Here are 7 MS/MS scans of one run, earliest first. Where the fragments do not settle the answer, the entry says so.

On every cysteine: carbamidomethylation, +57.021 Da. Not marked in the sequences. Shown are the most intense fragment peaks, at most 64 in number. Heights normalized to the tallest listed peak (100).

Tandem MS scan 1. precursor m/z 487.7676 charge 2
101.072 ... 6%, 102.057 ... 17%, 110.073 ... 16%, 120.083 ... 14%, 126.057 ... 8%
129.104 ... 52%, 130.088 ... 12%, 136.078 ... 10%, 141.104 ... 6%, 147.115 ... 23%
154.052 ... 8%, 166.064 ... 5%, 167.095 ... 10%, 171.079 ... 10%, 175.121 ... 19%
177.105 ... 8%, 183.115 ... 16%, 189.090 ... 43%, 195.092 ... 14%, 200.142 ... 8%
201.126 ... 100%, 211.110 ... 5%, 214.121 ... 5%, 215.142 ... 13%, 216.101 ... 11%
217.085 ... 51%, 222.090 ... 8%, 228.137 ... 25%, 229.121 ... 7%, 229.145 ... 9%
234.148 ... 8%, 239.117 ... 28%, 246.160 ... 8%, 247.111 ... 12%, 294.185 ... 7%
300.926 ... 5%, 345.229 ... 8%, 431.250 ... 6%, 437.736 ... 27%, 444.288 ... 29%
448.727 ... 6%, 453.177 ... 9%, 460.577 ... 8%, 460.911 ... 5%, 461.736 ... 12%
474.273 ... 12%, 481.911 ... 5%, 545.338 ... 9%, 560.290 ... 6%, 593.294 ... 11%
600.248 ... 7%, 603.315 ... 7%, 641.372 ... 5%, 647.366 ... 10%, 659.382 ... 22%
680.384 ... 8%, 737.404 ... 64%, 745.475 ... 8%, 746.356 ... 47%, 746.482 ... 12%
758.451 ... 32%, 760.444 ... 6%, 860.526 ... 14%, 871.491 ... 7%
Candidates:
#1 SEVNTPLSK	secure
Peaks accounted for: 129.10 [y1-H2O], 217.09 [b2], 189.09 [a2], 758.45 [y7], 444.29 [y4], 147.12 [y1], 659.38 [y6], 102.06 [imm. E], 130.09 [y1-NH3], 545.34 [y5], 234.15 [y2], 641.37 [y6-H2O]

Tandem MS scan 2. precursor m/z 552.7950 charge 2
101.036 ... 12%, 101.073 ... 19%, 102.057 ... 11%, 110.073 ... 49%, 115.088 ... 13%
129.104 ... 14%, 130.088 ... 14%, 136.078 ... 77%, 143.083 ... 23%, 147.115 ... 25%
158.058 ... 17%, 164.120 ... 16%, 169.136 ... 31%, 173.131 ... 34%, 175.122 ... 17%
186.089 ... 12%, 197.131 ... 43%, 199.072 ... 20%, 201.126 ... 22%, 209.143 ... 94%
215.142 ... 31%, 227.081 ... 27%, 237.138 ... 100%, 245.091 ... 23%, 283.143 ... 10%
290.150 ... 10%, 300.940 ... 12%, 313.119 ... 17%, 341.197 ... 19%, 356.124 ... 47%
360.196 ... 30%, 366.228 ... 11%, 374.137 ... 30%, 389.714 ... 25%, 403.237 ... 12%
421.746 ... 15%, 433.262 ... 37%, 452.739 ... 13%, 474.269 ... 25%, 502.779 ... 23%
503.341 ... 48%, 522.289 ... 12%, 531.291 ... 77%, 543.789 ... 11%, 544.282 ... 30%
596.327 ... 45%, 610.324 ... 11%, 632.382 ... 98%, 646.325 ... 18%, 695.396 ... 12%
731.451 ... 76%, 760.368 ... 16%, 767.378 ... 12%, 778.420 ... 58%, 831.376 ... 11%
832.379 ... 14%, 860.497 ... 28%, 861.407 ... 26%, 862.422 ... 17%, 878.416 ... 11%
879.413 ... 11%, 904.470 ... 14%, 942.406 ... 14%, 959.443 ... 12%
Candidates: no confident match

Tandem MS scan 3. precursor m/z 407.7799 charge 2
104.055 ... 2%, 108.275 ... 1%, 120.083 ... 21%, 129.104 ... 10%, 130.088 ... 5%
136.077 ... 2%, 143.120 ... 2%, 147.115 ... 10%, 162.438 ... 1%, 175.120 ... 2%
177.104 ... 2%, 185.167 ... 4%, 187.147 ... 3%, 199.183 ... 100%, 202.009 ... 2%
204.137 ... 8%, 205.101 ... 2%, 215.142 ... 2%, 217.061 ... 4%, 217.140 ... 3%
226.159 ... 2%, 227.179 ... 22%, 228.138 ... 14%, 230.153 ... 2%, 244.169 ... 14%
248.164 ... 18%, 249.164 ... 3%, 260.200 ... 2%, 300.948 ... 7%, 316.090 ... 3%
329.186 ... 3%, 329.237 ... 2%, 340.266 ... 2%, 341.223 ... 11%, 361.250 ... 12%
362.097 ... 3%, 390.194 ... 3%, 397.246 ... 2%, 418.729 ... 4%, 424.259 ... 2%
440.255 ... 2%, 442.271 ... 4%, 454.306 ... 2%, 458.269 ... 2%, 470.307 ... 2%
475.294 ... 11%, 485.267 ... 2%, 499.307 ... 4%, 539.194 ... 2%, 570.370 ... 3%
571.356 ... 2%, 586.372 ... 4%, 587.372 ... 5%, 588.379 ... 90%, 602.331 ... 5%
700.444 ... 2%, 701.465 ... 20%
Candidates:
#1 LILNLTK	secure
Peaks accounted for: 199.18 [a2], 588.38 [y5], 227.18 [b2], 701.47 [y6], 248.16 [y2], 228.14 [internal-LN], 361.25 [y3], 341.22 [internal-ILN], 475.29 [y4], 147.12 [y1], 129.10 [y1-H2O], 130.09 [y1-NH3], 442.27 [internal-LNLT], 329.19 [internal-NLT], 570.37 [y5-H2O], 187.15 [internal-LT-CO], 571.36 [y5-NH3], 458.27 [y4-NH3], 215.14 [internal-LT], 340.27 [b3], 230.15 [y2-H2O], 454.31 [b4]

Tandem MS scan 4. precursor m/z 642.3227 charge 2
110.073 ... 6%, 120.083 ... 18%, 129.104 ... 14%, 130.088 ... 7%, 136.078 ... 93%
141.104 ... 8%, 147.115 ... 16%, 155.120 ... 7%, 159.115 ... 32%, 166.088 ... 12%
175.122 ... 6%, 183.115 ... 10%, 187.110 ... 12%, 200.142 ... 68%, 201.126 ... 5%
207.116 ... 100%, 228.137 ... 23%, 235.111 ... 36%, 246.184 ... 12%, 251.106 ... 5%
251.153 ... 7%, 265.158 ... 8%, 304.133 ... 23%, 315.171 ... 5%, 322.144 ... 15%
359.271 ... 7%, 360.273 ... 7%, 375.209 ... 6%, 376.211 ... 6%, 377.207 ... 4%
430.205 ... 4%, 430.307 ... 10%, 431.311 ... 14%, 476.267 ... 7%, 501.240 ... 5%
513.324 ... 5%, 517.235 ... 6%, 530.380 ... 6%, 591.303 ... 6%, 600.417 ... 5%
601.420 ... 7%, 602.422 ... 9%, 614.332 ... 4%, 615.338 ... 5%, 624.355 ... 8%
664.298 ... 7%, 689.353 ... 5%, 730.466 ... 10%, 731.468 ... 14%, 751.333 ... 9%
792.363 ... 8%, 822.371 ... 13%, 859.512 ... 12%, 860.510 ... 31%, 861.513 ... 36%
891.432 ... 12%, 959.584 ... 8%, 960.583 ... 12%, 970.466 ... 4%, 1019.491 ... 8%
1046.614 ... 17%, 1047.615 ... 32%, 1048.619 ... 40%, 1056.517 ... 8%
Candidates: unknown

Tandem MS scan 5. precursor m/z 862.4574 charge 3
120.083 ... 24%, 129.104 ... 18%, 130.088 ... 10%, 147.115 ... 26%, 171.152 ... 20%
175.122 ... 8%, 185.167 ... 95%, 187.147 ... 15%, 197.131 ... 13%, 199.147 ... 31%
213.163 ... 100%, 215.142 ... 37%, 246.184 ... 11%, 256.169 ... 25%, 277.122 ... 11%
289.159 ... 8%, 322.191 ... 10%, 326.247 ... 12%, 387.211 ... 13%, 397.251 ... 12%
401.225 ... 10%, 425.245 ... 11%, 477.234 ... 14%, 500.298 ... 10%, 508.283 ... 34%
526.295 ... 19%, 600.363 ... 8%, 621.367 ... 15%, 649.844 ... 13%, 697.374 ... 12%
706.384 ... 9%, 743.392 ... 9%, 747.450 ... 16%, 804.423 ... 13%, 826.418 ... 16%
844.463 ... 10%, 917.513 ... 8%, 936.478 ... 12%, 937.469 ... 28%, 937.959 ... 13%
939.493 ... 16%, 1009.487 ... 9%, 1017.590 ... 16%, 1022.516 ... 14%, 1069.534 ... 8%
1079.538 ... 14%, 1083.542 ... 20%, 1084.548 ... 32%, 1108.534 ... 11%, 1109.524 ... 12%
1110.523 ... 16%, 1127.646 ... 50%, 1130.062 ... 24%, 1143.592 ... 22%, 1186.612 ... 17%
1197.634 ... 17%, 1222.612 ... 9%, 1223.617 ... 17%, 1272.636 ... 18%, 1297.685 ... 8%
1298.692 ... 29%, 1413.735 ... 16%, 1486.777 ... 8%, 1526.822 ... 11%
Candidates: unassigned

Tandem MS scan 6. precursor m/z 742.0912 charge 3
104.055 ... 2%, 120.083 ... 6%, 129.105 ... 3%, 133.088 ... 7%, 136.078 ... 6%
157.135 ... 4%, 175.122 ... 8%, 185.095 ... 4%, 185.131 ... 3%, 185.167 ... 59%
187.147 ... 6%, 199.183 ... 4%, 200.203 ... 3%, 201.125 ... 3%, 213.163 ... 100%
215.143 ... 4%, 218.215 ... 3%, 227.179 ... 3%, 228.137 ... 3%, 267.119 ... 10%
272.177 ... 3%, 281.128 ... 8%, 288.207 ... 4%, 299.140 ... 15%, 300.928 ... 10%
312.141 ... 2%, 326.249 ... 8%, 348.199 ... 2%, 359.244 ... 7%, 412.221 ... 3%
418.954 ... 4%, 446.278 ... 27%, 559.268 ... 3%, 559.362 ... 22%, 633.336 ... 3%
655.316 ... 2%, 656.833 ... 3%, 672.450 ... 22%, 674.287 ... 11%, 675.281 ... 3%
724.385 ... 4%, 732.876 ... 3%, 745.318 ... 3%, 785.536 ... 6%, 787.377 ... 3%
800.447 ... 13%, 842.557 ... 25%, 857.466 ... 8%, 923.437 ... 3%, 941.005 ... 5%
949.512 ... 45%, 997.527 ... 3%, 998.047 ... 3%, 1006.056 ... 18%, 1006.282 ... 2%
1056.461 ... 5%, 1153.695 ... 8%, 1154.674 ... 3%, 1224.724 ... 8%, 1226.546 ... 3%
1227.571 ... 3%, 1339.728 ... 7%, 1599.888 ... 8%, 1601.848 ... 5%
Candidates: no peptide assigned

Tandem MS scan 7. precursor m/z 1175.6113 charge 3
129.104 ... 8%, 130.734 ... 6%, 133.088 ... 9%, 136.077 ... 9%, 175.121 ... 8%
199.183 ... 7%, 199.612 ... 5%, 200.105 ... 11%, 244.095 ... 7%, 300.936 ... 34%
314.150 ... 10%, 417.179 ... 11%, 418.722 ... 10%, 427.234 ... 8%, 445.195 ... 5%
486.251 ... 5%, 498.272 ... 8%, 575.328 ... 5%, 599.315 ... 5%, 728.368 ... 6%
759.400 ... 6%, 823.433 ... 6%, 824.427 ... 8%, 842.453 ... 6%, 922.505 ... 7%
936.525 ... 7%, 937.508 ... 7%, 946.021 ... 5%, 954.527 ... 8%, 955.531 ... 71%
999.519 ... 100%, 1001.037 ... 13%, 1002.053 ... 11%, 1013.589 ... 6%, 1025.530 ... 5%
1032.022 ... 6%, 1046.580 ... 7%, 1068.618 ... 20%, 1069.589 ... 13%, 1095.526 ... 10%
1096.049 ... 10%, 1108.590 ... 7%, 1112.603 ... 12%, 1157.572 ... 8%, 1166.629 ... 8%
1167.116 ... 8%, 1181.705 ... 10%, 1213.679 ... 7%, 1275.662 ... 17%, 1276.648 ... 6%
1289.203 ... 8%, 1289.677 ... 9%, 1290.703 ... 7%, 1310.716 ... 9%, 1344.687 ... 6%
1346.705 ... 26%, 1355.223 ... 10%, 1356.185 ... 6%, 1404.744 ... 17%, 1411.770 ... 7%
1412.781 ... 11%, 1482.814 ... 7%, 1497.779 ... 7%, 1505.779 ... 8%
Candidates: unknown

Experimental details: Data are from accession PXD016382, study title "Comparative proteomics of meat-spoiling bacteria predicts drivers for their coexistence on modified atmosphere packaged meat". Sample details: material: bacterial cells; medium: meat simulation medium; time: exponential growth phase. The peptides come from proteins digested with trypsin. Mass spectrometer: Q Exactive HF-X. Fragmentation method: HCD.